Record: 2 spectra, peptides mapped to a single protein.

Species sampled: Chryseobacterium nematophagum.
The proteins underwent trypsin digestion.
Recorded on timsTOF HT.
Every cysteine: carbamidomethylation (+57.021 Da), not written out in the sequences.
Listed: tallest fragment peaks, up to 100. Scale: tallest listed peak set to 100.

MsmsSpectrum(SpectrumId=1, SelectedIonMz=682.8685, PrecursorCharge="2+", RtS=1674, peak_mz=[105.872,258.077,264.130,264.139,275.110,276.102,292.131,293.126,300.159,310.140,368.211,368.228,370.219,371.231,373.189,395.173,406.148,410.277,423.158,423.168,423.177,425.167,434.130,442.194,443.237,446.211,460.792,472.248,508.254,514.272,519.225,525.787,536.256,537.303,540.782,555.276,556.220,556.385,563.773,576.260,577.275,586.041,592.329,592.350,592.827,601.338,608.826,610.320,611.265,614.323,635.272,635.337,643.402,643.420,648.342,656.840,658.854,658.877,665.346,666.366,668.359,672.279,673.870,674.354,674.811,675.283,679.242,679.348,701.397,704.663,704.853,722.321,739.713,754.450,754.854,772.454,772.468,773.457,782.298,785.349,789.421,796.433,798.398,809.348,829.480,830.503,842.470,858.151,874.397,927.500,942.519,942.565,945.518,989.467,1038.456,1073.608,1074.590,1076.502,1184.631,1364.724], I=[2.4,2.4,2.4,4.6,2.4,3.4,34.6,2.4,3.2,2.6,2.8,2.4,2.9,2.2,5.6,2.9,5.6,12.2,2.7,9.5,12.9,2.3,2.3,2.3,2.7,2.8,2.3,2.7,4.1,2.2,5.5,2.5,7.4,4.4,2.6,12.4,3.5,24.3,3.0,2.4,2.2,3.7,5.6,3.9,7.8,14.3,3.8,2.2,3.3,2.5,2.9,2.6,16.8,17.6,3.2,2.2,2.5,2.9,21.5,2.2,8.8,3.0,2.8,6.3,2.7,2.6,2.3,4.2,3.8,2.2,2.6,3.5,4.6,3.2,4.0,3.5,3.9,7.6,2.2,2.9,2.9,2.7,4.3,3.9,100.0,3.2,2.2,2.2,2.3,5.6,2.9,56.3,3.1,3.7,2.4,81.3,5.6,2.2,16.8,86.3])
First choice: YQMIGESPALKK, probability 0.99
Marked peaks:
b2: 292.131
internal IGE: 300.159
internal QMI: 373.189
a3: 395.173
b3-NH3: 406.148
internal PALK: 410.277
b3: 423.168
b4-NH3: 519.225
b4: 536.256
y10++: 537.303
y5: 556.385
y11-H2O++: 592.329
y11-NH3++: 592.827
y11++: 601.338
y6: 643.420
precursor-H2O++: 673.870
precursor-NH3++: 674.354
b6: 722.321
y7-H2O: 754.450
y7: 772.454
b7: 809.348
y8: 829.480
y9: 942.565
y10: 1073.608
y11-NH3: 1184.631
precursor: 1364.724

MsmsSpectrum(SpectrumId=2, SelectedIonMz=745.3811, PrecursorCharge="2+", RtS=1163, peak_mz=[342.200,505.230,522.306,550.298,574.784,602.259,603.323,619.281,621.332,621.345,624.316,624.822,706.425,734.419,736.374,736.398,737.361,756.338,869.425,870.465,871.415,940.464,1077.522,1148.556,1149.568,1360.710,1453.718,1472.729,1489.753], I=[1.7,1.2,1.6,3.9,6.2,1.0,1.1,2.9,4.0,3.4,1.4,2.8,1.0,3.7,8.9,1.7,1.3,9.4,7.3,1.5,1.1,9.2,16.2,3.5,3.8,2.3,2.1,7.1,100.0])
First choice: ELVAHAIHNQSDR, probability 0.99
Marked peaks:
b3: 342.200
y4: 505.230
a5: 522.306
b5: 550.298
y10++: 574.784
y5-NH3: 602.259
b6-H2O: 603.323
y5: 619.281
b6: 621.332
y11++: 624.316
a7: 706.425
b7: 734.419
precursor-H2O++: 736.374
y6: 756.338
y7: 869.425
y8: 940.464
y9: 1077.522
y10: 1148.556
y10 13C: 1149.568
y12: 1360.710
precursor: 1489.753

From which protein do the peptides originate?
Sigma-54-dependent Fis family transcriptional regulator (D1631_10315, A0A3M7TFD0).

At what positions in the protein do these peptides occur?
YQMIGESPALKK (146-157), ELVAHAIHNQSDR (183-195).

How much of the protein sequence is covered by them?
The coverage comes to 25 of 394 residues, or 6%.